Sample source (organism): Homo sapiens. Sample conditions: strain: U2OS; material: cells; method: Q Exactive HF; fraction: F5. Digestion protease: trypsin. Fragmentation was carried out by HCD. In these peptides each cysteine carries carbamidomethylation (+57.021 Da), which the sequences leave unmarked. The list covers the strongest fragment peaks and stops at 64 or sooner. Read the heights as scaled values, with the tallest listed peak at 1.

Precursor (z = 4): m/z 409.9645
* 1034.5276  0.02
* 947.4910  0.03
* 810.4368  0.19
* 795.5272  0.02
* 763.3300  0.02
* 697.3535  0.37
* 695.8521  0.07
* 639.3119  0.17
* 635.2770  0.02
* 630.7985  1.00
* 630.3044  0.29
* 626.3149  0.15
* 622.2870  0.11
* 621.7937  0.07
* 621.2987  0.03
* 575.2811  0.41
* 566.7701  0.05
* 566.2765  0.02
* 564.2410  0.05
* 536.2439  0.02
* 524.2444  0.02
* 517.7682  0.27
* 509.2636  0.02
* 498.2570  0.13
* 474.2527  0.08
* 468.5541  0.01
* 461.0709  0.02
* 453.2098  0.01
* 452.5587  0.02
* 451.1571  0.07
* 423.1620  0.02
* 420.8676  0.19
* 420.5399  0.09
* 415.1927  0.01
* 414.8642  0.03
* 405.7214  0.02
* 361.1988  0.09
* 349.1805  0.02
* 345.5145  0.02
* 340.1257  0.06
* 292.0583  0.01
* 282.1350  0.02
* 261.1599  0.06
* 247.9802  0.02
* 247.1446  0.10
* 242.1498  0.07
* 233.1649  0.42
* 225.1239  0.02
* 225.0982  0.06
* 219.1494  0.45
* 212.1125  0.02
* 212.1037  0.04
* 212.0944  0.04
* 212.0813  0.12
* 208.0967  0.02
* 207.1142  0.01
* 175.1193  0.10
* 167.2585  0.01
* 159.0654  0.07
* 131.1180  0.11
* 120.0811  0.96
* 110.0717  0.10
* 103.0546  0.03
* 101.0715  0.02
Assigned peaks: 175.1193: y1 +R; 361.1988: y2 +W; 498.2570: y3 +H; 626.3149: y4 +Q; 697.3535: y5 +A; 349.1805: y5^2+; 810.4368: y6 +L; 405.7214: y6^2+; 947.4910: y7 +H; 474.2527: y7^2+; 1034.5276: y8 +S; 517.7682: y8^2+; 345.5145: y8^3+; 575.2811: y9^2+ +N(+0.98); 639.3119: y10^2+ +Q; 695.8521: y11^2+ +I; 247.1446: b2 +VF; 566.2765: y9-18^2+; 566.7701: y9-17^2+; 630.7985: y10-17^2+; 219.1494: a2; 225.0982: int SH; 233.1649: int FI-28; 242.1498: int IQ; 261.1599: int FI; 340.1257: int N(+0.98)SH; 453.2098: int N(+0.98)SHL; 101.0715: imm Q; 110.0717: imm H; 120.0811: imm F
Sequence: VFIQN(+0.98)SHLAQHWR
Assignment confidence: almost certain
Modifications: deamidation on N5
Chemical formula: C75H109N23O19
Intensity explained: 77%
Protein match: Zinc finger protein 480 (ZNF480, Q8WV37)
Protein's organism: Homo sapiens
Order taken from the database: V1-F2